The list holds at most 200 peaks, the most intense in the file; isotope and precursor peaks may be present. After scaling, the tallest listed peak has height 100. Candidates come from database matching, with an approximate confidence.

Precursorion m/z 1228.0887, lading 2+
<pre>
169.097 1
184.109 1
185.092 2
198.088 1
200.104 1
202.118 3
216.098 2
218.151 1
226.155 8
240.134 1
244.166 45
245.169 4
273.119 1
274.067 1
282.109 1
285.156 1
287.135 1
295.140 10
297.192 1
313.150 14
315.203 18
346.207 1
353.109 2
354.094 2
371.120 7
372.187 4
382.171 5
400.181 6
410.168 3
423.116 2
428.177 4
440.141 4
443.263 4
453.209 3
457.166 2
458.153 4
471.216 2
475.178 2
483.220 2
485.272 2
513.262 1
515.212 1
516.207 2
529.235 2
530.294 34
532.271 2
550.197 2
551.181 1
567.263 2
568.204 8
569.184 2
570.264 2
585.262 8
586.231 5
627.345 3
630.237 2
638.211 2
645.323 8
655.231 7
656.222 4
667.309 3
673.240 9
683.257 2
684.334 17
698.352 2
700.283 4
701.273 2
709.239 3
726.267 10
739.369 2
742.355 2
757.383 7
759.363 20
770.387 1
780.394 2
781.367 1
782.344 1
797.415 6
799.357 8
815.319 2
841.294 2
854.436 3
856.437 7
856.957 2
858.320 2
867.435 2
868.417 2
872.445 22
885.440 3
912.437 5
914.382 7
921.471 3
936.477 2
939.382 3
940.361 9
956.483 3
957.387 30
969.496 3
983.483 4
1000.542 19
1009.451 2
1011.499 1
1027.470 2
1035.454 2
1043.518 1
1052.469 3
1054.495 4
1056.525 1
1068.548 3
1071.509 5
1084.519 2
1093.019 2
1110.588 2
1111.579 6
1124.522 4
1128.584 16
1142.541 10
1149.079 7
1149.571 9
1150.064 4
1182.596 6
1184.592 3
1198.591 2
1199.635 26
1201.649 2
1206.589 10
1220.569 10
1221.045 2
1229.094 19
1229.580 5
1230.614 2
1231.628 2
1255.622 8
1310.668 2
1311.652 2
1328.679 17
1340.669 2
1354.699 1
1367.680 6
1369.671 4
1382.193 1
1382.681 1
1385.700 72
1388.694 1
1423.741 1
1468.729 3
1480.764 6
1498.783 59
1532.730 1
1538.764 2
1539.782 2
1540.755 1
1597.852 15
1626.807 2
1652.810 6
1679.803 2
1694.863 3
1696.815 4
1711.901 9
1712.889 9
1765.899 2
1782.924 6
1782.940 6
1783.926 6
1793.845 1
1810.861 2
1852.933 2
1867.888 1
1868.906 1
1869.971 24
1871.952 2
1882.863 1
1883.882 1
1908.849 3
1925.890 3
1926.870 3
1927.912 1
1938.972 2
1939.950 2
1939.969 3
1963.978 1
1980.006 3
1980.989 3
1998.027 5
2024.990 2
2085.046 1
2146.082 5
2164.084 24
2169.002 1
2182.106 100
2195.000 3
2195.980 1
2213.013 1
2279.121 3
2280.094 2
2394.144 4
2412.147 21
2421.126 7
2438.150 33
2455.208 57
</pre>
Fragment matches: 244.166 (y2), 315.203 (y3), 443.263 (y4), 530.294 (y5), 645.323 (y6), 759.363 (y7), 872.445 (y8), 1000.542 (y9), 1199.635 (y11), 1328.679 (y12), 1385.700 (y13), 1498.783 (y14), 1597.852 (y15), 1711.901 (y16), 1782.940 (y17), 1869.971 (y18), 1998.027 (y19), 2085.046 (y20), 2182.106 (y21), 1149.079 (y22^2), 274.067 (b2), 371.120 (b3), 458.153 (b4), 673.240 (b6), 858.320 (b8), 957.387 (b9), 1696.815 (b16), 1810.861 (b17), 1925.890 (b18), 226.155 (y2-H2O), 297.192 (y3-H2O), 513.262 (y5-NH3), 854.436 (y8-H2O), 1110.588 (y10-H2O), 1111.579 (y10-NH3), 1310.668 (y12-H2O), 1311.652 (y12-NH3), 1367.680 (y13-H2O), 1480.764 (y14-H2O), 1694.863 (y16-NH3), 1765.899 (y17-NH3), 1852.933 (y18-NH3), 1980.006 (y19-H2O), 2164.084 (y21-H2O), 2279.121 (y22-H2O), 2280.094 (y22-NH3), 353.109 (b3-H2O), 440.141 (b4-H2O), 568.204 (b5-H2O), 569.184 (b5-NH3), 655.231 (b6-H2O), 656.222 (b6-NH3), 726.267 (b7-H2O), 841.294 (b8-NH3), 939.382 (b9-H2O), 940.361 (b9-NH3), 1052.469 (b10-H2O), 1679.803 (b16-NH3), 1793.845 (b17-NH3), 1908.849 (b18-NH3), 2195.000 (b21-NH3), 169.097 (internal AP), 185.092 (internal PS), 198.088 (internal SQ-H2O), 200.104 (internal AQ), 216.098 (internal SQ), 273.119 (internal SAN), 285.156 (internal ANV), 287.135 (internal QSA), 295.140 (internal PSQ-H2O), 313.150 (internal PSQ), 372.187 (internal SANV), 400.181 (internal PSQS), 428.177 (internal DPSQ), 585.262 (internal PSQSAN), 245.169 (y2 M+1), 1149.571 (y22^2 M+1), 1150.064 (y22^2 M+2)
First choice: (+43.01)-DDPSQSANVLGEAQKLNDSQAPK 0.85
Modifications: carbamylation on the N-terminus | Chemical formula: C100H163N31O41 | Mass error: +0.2 ppm | Explained intensity: 61% | Backbone bonds with an ion: 20 of 22 | Species: Staphylococcus aureus

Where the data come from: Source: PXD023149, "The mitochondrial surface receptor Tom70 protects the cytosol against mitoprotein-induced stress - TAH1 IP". Organism of origin: Saccharomyces cerevisiae. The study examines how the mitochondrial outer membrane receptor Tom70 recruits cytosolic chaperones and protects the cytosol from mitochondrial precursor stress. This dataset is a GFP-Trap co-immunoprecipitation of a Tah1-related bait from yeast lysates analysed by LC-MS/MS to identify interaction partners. Sample details: material: cell lysate; extract: GFP-Trap immunoprecipitate. The protease used was trypsin. Instrument = Q Exactive HF. Peaks come from MaxQuant's processed lists, in which most multiply charged fragments are given as 1+.